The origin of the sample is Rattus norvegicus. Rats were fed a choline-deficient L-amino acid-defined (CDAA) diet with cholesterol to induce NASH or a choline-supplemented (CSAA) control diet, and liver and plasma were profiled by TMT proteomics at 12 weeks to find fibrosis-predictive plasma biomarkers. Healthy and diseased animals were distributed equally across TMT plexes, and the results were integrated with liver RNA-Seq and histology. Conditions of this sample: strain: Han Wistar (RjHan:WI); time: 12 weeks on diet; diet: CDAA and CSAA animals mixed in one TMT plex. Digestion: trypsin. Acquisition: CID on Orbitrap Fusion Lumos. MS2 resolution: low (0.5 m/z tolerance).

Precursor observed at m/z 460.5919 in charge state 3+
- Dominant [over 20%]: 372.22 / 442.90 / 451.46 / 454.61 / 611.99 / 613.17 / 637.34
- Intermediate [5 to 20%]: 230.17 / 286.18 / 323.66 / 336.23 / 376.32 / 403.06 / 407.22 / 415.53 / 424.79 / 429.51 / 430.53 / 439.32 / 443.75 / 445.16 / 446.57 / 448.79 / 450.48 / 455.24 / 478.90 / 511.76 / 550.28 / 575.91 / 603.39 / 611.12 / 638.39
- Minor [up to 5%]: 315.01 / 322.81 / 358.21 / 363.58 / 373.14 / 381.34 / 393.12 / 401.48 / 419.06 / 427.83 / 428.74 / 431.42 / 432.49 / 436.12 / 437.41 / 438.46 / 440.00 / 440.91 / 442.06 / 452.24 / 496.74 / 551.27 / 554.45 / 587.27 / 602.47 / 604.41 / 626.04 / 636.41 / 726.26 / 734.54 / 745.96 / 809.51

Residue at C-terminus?
K (lysine).

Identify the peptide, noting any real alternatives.
(+229.16)-QGRGDSSSK(+229.16) (confident)

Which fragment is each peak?
376.32 = y1 | 550.28 = y3 | 637.34 = y4 | 809.51 = y6 | 511.76 = y8^2 | 372.22 = b5^2 | 450.48 = b7-H2O^2 | 454.61 = parent-H2O^3 | 551.27 = y3 iso1 | 638.39 = y4 iso1

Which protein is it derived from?
Protein disulfide-isomerase A6 (Pdia6, Q63081), residues 151 to 159.